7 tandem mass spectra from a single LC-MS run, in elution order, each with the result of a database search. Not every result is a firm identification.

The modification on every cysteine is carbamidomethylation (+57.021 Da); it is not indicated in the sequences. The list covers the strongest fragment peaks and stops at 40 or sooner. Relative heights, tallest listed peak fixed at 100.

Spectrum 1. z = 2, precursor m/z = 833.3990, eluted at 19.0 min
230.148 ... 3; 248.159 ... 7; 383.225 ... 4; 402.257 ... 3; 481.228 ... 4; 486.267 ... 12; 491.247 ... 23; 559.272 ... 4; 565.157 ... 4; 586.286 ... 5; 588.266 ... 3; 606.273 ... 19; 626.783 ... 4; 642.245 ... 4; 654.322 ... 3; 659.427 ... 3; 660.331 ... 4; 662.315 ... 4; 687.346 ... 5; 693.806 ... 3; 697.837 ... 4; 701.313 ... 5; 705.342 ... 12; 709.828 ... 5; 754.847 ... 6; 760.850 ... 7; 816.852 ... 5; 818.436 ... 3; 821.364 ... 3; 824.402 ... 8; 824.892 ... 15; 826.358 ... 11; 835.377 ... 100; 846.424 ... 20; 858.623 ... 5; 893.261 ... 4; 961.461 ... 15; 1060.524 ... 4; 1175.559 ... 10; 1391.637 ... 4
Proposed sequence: SRLESSSVDVDNETK (prob. 75%)
Identified fragments: {"y2": 248.159, "y4": 491.247, "y5": 606.273, "y6": 705.342, "b4": 486.267, "b6": 660.331, "b8": 846.424, "b9": 961.461, "b9^2+": 481.228, "b10": 1060.524, "b11": 1175.559, "b13^2+": 709.828, "y2-H2O": 230.148, "y5-H2O": 588.266, "b13-NH3^2+": 701.313, "a8": 818.436, "p-H2O^2+": 824.402, "p-NH3^2+": 824.892}

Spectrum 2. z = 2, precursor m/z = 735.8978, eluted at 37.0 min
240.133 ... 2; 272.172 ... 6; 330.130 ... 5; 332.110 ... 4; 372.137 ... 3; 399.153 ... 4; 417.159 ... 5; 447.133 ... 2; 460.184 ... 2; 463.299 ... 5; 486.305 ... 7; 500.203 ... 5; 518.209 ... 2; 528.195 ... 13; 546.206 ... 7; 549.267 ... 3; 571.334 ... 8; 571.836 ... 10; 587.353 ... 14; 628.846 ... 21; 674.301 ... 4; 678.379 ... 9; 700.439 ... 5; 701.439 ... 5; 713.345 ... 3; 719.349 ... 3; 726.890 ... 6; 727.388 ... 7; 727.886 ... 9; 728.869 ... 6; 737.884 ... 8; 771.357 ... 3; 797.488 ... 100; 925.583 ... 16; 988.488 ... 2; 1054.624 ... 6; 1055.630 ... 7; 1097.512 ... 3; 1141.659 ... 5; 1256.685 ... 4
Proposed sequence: no peptide assigned

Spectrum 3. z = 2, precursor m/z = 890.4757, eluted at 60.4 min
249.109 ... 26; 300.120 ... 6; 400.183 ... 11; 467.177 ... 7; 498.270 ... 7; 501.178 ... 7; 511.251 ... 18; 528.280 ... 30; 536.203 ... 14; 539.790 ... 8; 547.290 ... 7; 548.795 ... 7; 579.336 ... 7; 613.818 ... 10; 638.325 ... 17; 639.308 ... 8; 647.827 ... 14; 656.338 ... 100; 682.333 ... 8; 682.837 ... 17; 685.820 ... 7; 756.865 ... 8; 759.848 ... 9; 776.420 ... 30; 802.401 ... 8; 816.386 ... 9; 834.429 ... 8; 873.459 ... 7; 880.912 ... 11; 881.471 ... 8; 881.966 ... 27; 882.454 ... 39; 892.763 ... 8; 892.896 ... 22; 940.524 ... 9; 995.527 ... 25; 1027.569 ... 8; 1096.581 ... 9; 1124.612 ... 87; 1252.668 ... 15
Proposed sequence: LDGNKQPSTLFSFGVR[Methyl] (prob. 35%)
Identified fragments: {"y8": 940.524, "y9": 1027.569, "y10": 1124.612, "y11": 1252.668, "y14^2+": 776.420, "b4": 400.183, "b5": 528.280, "b6": 656.338, "b5-NH3": 511.251, "b6-H2O": 638.325, "b6-NH3": 639.308, "p-H2O^2+": 881.471, "p-NH3^2+": 881.966}

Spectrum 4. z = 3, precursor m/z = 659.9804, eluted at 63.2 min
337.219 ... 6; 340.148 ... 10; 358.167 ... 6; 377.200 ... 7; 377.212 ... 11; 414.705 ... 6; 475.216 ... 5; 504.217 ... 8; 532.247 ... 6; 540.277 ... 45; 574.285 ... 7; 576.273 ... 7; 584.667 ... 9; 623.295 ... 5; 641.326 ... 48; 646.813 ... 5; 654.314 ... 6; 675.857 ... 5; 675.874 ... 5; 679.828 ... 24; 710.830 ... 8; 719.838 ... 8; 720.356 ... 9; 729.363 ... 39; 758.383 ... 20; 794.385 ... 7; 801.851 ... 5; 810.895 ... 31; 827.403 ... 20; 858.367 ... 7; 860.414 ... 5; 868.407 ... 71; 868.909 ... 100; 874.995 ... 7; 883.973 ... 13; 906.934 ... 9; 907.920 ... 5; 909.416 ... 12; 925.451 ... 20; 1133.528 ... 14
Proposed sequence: unidentified

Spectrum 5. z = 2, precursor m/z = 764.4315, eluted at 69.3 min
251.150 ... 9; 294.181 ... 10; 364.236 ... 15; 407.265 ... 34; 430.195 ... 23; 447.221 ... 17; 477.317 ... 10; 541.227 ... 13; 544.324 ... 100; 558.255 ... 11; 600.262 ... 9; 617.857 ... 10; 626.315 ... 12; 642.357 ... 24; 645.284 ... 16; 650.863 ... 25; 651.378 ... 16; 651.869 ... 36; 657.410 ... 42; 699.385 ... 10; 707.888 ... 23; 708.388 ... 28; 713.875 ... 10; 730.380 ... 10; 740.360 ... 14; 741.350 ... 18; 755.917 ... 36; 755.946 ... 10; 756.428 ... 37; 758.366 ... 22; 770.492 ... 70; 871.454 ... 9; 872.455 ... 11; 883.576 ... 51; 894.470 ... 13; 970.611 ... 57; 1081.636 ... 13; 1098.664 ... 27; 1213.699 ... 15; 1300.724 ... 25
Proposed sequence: no peptide assigned

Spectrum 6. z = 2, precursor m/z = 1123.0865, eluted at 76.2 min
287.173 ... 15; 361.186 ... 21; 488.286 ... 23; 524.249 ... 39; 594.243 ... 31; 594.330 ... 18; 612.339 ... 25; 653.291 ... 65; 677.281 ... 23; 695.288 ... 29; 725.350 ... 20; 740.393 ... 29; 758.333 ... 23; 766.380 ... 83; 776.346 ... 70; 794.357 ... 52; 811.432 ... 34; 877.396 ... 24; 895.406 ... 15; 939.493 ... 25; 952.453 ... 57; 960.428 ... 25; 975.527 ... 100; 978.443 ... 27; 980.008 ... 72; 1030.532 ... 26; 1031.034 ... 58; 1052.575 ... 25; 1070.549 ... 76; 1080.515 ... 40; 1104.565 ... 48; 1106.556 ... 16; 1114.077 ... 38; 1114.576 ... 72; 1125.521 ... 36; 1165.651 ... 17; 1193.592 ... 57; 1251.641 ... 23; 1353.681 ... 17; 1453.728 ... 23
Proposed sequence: none found

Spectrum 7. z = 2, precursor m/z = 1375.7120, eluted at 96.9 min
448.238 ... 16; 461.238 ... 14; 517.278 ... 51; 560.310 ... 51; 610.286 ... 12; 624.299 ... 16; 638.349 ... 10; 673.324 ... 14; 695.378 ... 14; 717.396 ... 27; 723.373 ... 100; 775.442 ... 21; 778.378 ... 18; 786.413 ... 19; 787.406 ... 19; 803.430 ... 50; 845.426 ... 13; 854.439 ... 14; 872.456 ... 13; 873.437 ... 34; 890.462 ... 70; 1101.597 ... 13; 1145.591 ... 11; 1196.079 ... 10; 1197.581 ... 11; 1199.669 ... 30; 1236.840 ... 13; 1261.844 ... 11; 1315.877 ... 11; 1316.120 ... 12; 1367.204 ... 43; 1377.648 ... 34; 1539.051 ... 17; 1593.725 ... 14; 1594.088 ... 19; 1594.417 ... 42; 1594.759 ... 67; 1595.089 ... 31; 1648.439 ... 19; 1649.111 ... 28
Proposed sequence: FSIIDNLSPIVTVEQNFDSICIPK at M+1 (prob. 45%); or FSIIDNLSPIVTVEQN[Deamidated]FDSICIPK (prob. 10%)
Identified fragments for the first candidate: {"y4": 517.278, "y6": 717.396, "b7": 803.430, "b8": 890.462, "b11": 1199.669, "b6-NH3": 673.324, "b8-H2O": 872.456, "b8-NH3": 873.437}

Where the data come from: Origin (species): Adineta vaga. The sample: material: whole animal soluble protein extract. Cleavage enzyme: trypsin. The mass spectrometer was timsTOF Pro.